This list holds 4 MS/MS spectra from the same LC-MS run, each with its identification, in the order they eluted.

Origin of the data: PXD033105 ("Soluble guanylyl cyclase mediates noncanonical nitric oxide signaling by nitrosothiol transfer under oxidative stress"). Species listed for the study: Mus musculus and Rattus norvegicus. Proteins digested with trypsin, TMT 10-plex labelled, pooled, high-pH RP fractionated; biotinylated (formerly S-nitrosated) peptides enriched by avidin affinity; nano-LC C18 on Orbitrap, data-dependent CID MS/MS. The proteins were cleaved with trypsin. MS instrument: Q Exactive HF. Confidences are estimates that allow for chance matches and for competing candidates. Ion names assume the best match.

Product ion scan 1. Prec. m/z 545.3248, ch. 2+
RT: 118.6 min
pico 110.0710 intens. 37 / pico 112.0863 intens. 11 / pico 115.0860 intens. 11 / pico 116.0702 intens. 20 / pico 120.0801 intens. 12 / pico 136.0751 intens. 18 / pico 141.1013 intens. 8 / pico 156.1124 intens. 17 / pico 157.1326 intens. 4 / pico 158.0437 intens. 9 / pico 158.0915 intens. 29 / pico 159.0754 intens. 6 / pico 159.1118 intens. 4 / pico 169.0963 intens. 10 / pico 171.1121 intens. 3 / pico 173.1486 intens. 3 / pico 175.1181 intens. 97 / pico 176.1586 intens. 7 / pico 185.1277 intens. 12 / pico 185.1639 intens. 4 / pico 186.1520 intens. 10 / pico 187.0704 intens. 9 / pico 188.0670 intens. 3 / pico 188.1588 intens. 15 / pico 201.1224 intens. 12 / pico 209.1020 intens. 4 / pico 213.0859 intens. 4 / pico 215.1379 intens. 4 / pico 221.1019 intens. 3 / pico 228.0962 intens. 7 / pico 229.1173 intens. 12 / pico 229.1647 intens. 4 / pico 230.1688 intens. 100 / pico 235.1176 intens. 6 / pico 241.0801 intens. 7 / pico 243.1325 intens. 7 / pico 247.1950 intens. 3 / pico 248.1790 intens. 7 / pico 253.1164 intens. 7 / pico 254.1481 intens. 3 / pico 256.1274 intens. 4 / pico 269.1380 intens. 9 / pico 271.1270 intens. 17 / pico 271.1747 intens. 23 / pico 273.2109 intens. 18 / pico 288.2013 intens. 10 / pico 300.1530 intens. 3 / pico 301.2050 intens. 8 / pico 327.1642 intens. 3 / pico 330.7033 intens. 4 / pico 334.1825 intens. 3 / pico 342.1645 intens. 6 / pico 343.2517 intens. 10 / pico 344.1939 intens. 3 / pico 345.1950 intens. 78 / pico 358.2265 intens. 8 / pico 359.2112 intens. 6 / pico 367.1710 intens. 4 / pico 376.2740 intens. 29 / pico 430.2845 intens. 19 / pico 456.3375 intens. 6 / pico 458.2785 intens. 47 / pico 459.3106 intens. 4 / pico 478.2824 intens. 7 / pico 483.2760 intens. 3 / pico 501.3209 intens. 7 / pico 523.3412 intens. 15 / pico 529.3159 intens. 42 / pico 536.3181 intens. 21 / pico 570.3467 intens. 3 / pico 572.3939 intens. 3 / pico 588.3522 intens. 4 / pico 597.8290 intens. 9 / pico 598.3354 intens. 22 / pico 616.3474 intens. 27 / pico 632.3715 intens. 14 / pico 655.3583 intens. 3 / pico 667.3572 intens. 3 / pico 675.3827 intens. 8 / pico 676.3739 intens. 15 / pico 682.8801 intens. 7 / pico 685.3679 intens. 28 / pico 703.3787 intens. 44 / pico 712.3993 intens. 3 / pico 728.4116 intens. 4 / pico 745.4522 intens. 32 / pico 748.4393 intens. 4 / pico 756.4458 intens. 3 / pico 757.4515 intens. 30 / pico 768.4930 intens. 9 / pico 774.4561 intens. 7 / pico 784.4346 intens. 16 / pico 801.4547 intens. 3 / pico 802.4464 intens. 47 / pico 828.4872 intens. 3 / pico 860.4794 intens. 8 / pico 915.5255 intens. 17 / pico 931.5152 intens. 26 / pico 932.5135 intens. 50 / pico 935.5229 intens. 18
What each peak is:
| m/z | ion |
|---|---|
| 175.12 | y1+ +R |
| 288.20 | y2+ +L |
| 632.37 | y6+ |
| 745.45 | y7+ +L |
| 345.20 | b1+ +[+229.1629]-D |
| 458.28 | b2+ +L |
| 529.32 | b3+ +A |
| 616.35 | b4+ +S |
| 703.38 | b5+ +S |
| 802.45 | b6+ +V |
| 915.53 | b7+ +L |
| 158.09 | y1-NH3+ |
| 271.17 | y2-NH3+ |
| 598.34 | b4-H2O+ |
| 685.37 | b5-H2O+ |
| 784.43 | b6-H2O+ |
| 430.28 | a2+ |
| 501.32 | a3+ |
| 588.35 | a4+ |
| 675.38 | a5+ |
| 774.46 | a6+ |
| 536.32 | p-H2O++ |
| 157.13 | int(LA-CO) |
| 159.08 | int(AS) |
| 185.13 | int(LA) |
| 112.09 | immonium R-NH3 |
| 230.17 | tag ion |
Peptide matches:
1. [+229.1629]-DLASSVLR [99%]
Precursor mass error: -3.9 ppm | Measured neutral mass: 1088.635 Da

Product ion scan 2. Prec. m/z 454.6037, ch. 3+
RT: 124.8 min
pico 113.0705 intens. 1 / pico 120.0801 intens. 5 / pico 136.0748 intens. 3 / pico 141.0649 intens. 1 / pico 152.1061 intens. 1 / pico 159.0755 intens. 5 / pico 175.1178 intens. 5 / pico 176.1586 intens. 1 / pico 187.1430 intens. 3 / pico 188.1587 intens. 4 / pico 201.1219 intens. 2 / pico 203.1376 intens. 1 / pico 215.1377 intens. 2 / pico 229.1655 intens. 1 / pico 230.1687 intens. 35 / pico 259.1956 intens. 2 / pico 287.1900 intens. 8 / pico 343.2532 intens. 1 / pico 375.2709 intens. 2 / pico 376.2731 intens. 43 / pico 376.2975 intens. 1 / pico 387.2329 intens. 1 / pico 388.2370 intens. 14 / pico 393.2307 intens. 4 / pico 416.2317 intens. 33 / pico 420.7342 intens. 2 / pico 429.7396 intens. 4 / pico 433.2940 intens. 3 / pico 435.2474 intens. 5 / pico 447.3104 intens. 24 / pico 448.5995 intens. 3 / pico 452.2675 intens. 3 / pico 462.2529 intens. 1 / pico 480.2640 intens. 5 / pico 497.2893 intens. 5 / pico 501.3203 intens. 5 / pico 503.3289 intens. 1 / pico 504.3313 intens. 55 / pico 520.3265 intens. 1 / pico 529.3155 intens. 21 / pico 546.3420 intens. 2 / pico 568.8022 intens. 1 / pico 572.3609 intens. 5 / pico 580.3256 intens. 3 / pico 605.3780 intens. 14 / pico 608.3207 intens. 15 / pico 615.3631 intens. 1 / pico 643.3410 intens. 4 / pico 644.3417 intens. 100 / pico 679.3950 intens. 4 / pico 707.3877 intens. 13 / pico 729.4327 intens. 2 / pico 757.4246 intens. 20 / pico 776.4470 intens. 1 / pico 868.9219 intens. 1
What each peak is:
| m/z | ion |
|---|---|
| 376.27 | y1+ +K[+229.1629] |
| 447.31 | y2+ +A |
| 504.33 | y3+ +G |
| 605.38 | y4+ +T |
| 287.19 | b1+ +[+229.1629]-G |
| 416.23 | b2+ +E |
| 529.32 | b3+ +L |
| 644.34 | b4+ +D |
| 757.42 | b5+ +L |
| 259.20 | a1+ |
| 388.24 | a2+ |
| 501.32 | a3+ |
| 729.43 | a5+ |
| 448.60 | p-H2O+++ |
| 141.06 | int(TG-H2O) |
| 159.08 | int(TG) |
| 187.14 | int(LT-CO) |
| 215.14 | int(LT) |
| 230.17 | tag ion |
Peptide matches:
1. [+229.1629]-GELDLTGAK[+229.1629] [99%]
Precursor mass error: -5.5 ppm | Measured neutral mass: 1360.789 Da

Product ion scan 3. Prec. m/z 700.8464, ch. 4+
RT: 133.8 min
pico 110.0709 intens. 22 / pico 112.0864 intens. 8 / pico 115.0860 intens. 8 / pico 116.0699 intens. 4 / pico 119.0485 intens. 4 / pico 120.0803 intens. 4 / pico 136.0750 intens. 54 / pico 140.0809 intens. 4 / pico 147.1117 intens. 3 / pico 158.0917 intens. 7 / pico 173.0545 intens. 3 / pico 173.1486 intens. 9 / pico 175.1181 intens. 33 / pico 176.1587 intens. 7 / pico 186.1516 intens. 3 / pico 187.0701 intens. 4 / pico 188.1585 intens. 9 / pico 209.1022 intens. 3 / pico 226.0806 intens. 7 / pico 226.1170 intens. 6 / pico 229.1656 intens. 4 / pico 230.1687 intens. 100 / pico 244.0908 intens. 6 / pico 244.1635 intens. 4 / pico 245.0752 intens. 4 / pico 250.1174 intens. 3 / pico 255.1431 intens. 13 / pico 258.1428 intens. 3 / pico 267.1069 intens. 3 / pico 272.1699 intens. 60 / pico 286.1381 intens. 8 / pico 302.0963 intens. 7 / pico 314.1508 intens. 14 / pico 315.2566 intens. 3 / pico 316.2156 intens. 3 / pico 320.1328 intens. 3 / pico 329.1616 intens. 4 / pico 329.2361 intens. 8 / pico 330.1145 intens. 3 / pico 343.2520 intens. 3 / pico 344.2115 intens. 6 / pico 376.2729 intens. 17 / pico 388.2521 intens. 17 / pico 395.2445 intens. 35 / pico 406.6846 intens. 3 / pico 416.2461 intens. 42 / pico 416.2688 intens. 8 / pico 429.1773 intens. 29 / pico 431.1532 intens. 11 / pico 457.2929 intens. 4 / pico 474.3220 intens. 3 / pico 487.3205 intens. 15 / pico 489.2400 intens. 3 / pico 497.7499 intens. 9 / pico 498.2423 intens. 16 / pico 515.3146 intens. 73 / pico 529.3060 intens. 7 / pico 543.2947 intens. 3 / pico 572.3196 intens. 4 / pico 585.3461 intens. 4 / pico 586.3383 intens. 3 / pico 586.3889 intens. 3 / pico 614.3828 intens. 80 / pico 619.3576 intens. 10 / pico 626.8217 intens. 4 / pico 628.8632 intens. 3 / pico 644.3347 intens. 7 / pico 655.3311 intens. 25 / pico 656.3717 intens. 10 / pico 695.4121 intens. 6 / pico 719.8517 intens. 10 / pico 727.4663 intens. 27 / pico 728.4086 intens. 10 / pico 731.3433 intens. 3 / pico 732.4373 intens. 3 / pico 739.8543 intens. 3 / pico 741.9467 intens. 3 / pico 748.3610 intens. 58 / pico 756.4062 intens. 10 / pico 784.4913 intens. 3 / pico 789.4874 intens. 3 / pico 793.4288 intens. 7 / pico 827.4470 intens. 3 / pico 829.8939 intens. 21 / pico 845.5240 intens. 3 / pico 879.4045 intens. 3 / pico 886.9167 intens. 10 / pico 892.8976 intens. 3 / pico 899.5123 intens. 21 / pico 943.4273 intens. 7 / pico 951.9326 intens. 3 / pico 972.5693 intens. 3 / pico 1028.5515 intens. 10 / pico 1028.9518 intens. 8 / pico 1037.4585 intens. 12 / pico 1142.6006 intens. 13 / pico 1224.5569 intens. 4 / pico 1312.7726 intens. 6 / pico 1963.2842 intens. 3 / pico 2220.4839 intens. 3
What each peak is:
| m/z | ion |
|---|---|
| 175.12 | y1+ +R |
| 272.17 | y2+ +P |
| 656.37 | y6+ |
| 793.43 | y7+ +H |
| 626.82 | y11++ |
| 655.33 | y12++ +G |
| 719.85 | y13++ +E |
| 748.36 | y14++ +G |
| 829.89 | y15++ +Y |
| 886.92 | y16++ +N |
| 1037.46 | y19++ +GDE |
| 416.25 | b1+ +[+229.1629]-W |
| 515.31 | b2+ +V |
| 614.38 | b3+ +V |
| 727.47 | b4+ +I |
| 784.49 | b5+ +G |
| 899.51 | b6+ +D |
| 1028.55 | b7+ +E |
| 1142.60 | b8+ +N |
| 158.09 | y1-NH3+ |
| 255.14 | y2-NH3+ |
| 739.85 | y14-NH3++ |
| 1028.95 | y19-NH3++ |
| 388.25 | a1+ |
| 487.32 | a2+ |
| 586.39 | a3+ |
| 173.05 | int(GD) |
| 187.07 | int(GE) |
| 209.10 | int(HA) |
| 226.08 | int(EN-H2O) |
| 244.09 | int(EN) |
| 245.08 | int(DE) |
| 267.11 | int(EH) |
| 286.14 | int(IGD) |
| 302.10 | int(GDE) |
| 110.07 | immonium H |
| 112.09 | immonium R-NH3 |
| 136.08 | immonium Y |
| 230.17 | tag ion |
Peptide matches:
1. [+229.1629]-WVVIGDENYGEGSSREHAALEPR [99%]
Precursor mass error: -7.6 ppm | Measured neutral mass: 2799.356 Da

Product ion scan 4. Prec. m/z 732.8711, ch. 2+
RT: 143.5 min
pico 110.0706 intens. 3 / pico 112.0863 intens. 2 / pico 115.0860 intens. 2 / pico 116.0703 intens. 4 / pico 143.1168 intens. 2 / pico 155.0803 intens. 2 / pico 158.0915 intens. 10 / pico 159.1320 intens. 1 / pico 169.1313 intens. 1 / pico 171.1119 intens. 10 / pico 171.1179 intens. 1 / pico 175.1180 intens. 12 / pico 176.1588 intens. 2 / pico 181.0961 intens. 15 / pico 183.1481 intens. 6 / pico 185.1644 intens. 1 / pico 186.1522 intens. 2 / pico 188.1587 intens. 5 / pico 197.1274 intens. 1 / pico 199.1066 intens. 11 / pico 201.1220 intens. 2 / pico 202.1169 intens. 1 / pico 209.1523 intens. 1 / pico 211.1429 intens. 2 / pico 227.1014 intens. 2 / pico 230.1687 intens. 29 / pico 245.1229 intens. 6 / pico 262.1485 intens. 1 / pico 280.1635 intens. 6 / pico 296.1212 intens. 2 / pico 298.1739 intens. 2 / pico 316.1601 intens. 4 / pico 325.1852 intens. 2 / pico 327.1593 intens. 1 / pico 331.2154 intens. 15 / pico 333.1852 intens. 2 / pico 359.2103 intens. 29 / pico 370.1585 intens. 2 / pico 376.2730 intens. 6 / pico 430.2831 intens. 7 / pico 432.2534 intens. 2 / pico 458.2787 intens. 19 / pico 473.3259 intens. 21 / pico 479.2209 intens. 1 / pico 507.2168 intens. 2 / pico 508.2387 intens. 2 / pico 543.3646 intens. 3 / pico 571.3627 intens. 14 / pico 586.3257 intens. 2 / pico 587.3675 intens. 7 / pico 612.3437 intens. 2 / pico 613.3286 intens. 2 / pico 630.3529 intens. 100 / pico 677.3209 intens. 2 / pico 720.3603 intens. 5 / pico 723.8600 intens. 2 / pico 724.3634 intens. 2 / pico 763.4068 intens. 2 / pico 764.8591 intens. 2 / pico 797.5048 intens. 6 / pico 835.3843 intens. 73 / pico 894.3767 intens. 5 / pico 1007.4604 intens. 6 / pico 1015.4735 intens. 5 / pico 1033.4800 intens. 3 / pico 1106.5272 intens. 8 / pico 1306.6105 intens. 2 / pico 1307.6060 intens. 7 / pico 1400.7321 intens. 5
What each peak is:
| m/z | ion |
|---|---|
| 175.12 | y1+ +R |
| 262.15 | y2+ +S |
| 333.19 | y3+ +A |
| 432.25 | y4+ +V |
| 630.35 | y6+ +PT |
| 894.38 | y8+ +C[+45.9877]D |
| 1007.46 | y9+ +L |
| 1106.53 | y10+ +V |
| 359.21 | b1+ +[+229.1629]-E |
| 458.28 | b2+ +V |
| 571.36 | b3+ +L |
| 720.36 | b4+ +C[+45.9877] |
| 835.38 | b5+ +D |
| 1033.48 | b7+ +PT |
| 158.09 | y1-NH3+ |
| 245.12 | y2-NH3+ |
| 316.16 | y3-NH3+ |
| 612.34 | y6-H2O+ |
| 613.33 | y6-NH3+ |
| 1015.47 | b7-H2O+ |
| 331.22 | a1+ |
| 430.28 | a2+ |
| 543.36 | a3+ |
| 723.86 | p-H2O++ |
| 143.12 | int(VA-CO) |
| 171.11 | int(VA) |
| 181.10 | int(PT-H2O) |
| 199.11 | int(PT) |
| 201.12 | int(TV) |
| 280.16 | int(PTV-H2O) |
| 298.17 | int(PTV) |
| 112.09 | immonium R-NH3 |
| 230.17 | tag ion |
| 724.36 | p-H2O++ isotope |
Peptide matches:
1. [+229.1629]-EVLC[+45.9877]DPTVASR [99%]
Precursor mass error: -2.6 ppm | Measured neutral mass: 1463.728 Da